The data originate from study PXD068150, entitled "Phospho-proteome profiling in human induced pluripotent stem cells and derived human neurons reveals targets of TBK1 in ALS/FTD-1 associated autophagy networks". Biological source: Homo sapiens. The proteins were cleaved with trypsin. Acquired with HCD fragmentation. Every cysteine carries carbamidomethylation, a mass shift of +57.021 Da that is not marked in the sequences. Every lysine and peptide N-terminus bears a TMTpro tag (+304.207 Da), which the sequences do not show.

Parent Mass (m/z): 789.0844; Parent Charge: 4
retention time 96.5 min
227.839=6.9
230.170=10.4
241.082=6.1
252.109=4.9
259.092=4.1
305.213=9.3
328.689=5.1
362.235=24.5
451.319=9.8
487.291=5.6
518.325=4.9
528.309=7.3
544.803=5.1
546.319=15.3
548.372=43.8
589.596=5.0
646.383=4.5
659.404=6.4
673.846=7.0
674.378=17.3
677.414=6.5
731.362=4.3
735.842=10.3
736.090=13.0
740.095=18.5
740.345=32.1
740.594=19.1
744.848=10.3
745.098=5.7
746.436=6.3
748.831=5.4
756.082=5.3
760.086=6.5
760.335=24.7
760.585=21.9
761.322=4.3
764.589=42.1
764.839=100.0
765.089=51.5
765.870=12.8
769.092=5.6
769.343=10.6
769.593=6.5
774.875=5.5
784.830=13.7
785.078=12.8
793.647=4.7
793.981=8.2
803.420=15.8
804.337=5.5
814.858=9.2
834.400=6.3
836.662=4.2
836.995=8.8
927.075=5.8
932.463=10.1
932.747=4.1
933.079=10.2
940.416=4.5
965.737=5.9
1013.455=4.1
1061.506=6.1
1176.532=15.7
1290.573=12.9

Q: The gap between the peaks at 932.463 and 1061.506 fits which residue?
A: A difference of 129.043 is observed; it matches glutamate (E), residue mass 129.043.

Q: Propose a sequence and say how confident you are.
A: GPSQEEEDNHS(+79.97)DEEDRAS(+79.97)EPK, 99%

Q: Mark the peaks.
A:
p-H3PO4(4+) 13C	764.84
p-H3PO4(4+) 13C2	765.09
y2	548.37
p-H3PO4(4+)	764.59
b1	362.24
b4	674.38
b5	803.42
b8	1176.53
b3	546.32
p-NH3(4+)	784.83
b9	1290.57
p-NH3(4+) 13C	785.08
b6	932.46
y1	451.32
intact tag	305.21
y11-H3PO4(2+)	814.86
b3-H2O	528.31
y9-H3PO4(2+)	673.85
y3	677.41
y3-H2O	659.40
y4-H3PO4	746.44
b7	1061.51
y6-H3PO4(2+)	487.29
b11-H3PO4(2+)	748.83
y7-H3PO4(2+)	544.80
a3	518.33
y13-H3PO4(2+)	940.42
a4	646.38
y10-H3PO4(2+)	731.36